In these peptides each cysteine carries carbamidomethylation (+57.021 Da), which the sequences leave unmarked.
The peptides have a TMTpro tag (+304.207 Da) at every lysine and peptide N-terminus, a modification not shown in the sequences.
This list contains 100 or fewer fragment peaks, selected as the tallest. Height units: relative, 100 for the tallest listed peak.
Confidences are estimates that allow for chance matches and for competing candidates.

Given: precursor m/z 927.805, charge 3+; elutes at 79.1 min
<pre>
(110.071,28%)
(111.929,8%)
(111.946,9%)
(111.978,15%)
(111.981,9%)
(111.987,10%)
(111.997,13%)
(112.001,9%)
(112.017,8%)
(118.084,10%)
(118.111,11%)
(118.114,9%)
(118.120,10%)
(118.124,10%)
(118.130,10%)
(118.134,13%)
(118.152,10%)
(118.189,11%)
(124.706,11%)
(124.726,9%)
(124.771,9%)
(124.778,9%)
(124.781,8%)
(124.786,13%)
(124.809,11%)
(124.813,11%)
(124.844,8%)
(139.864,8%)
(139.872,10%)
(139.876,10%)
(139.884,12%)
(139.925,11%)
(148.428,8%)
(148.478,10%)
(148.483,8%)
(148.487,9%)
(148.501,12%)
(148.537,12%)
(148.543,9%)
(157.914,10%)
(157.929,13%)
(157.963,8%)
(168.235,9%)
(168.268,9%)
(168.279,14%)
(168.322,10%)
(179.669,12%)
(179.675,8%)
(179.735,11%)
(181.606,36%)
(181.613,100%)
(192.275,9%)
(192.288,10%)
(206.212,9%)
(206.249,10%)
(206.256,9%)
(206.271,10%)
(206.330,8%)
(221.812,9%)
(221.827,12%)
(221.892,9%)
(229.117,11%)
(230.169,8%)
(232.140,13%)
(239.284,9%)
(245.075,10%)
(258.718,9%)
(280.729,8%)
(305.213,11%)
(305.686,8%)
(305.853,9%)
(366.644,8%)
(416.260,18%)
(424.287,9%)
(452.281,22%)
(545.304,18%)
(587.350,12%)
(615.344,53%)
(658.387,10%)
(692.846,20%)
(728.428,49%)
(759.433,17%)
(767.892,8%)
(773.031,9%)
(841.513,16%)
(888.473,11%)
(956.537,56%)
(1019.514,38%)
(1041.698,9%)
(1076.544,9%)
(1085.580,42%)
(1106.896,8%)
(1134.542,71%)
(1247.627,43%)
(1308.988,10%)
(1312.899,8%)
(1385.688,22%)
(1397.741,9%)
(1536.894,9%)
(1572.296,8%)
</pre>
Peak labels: {"immonium H": 110.071, "y2": 232.140, "tag ion": 305.213, "y4": 416.260, "a1": 424.287, "b1": 452.281, "y5": 545.304, "a2": 587.350, "b2": 615.344, "y6": 658.387, "y12^2": 692.846, "b3": 728.428, "y7": 759.433, "b10^2": 767.892, "b4": 841.513, "y8": 888.473, "b5": 956.537, "y9": 1019.514, "b6": 1085.580, "y10": 1134.542, "y11": 1247.627}
Proposed sequence: FYILDEPTNHLDMETIEALGR - confident
Modified residues: only the fixed ones | Formula: C118[13C]7H194N28[15N]2O39S | Theoretical neutral mass: 2780.4016 Da | Intensity explained: 38% | Bond coverage: 16 of 20 | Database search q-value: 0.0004 | Protein match: ATP-binding cassette sub-family F member 3 (ABCF3, Q9NUQ8) | Location: 631-651 | Organism: Homo sapiens | Precursor neutral mass: 2780.393 Da | Peptide ends: one end was not made by the enzyme | Order not fixed by the main ion series: P7-N9, A18-L19, G20-R21

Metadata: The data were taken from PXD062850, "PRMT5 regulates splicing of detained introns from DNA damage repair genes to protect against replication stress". The sample was prepared from Homo sapiens. Peptides were generated by digestion with trypsin. Mass spectrometer Orbitrap Eclipse, fragmentation HCD.